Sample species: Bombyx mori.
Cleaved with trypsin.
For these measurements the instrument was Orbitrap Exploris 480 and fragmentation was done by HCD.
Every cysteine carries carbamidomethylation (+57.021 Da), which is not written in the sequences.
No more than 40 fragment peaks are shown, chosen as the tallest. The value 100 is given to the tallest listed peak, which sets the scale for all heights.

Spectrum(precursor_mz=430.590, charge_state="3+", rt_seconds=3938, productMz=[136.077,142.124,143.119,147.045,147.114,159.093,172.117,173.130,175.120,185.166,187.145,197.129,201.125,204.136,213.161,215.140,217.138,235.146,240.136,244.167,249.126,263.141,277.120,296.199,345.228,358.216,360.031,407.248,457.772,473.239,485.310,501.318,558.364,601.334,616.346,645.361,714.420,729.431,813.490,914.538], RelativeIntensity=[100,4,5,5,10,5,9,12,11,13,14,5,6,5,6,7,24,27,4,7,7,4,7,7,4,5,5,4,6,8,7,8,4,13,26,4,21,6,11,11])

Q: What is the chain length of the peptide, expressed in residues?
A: Residue count: 11.

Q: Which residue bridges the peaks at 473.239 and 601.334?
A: The interval measures 128.095 and matches lysine (K), residue mass 128.095.

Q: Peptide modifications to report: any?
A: No, nothing to report.

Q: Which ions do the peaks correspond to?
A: 147.114 y1, 244.167 y2, 473.239 y4, 601.334 y5, 714.420 y6, 813.490 y7, 407.248 y7^2, 914.538 y8, 457.772 y8^2, 263.141 b2, 358.216 b3-H2O, 235.146 a2, 173.130 internal TV-CO, 185.166 internal VL-CO, 187.145 internal LT-CO, 197.129 internal LT-H2O, 201.125 internal TV, 213.161 internal VL, 215.140 internal LT, 136.077 Y immonium

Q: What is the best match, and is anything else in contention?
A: YVLTVLKDNPK, 99%

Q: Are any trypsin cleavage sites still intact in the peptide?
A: 1 (after K7).

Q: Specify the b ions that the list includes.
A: b2.

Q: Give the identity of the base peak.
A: The m/z 136.077 peak is Y immonium, meaning the immonium ion of tyrosine.